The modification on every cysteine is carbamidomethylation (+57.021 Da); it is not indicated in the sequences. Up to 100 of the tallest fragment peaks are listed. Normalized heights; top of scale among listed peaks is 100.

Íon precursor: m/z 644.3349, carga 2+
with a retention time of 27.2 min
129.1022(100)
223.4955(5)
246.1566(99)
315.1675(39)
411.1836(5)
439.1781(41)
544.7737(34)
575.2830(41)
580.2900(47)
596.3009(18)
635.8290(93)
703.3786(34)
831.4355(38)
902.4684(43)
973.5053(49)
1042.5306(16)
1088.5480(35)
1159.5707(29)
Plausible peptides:
- KADAAQKAEEAR - secure
Mass error: -2.0 ppm; Matched intensity: 78%; Bond coverage: 8 of 11; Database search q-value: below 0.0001; Neutral mass: 1286.655 Da
Ion assignments: 246.1566: y2+ | 315.1675: b3+ | 544.7737: y10++ | 575.2830: y5+ | 580.2900: y11++ | 635.8290: p-NH3++ | 703.3786: y6+ | 831.4355: y7+ | 902.4684: y8+ | 973.5053: y9+ | 1042.5306: b10+ | 1088.5480: y10+ | 1159.5707: y11+

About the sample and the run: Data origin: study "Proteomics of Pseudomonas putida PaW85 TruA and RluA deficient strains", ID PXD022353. Origin (species): Pseudomonas putida KT2440. Sample conditions: strain: PaW85 (KT2440 isogenic); material: whole cells; genotype: wild type; medium: M9 glucose + casamino acids; time: mid-log phase. Peptides were produced with trypsin as the protease. Mass spectrometer: LTQ Orbitrap XL.